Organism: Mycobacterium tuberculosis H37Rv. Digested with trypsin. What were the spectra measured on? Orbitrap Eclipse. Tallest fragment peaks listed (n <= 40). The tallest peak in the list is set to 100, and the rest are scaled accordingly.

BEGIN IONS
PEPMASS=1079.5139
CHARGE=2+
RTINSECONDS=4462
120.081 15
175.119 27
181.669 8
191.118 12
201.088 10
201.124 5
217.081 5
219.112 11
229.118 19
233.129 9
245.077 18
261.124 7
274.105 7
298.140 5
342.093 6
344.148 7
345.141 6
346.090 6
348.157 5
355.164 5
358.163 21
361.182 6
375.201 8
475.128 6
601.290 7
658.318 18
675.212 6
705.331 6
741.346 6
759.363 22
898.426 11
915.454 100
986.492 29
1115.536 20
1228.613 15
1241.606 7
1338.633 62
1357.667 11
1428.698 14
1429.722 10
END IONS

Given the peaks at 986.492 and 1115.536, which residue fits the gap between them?
The residue matching the gap of 129.044 is glutamate (E), residue mass 129.043.

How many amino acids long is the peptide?
Length: 21 residues.

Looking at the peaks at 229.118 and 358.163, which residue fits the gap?
With a residue mass of 129.043, glutamate (E) matches the gap of 129.045.

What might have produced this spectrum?
IDEVSGEAELEAGVTGPEAER (very high, 99%)

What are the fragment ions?
175.119	y1
201.088	int(EA)
201.124	a2
217.081	int(DE-CO)
229.118	b2
245.077	int(DE)
274.105	int(SGE)
298.140	int(PEA)
344.148	int(DEV)
345.141	int(SGEA)
355.164	int(GPEA)
358.163	b3
375.201	y3
601.290	b6
658.318	y6
741.346	y7-H2O
759.363	y7
898.426	y9-NH3
915.454	y9
986.492	y10
1115.536	y11
1228.613	y12
1357.667	y13
1428.698	y14

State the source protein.
Possible flavoprotein (Rv2251, L0TBR2), residues 109 to 129.

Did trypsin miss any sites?
Zero missed sites.

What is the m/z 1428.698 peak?
The peak at m/z 1428.698 is y14: the last 14 residues (AELEAGVTGPEAER), charge 1+.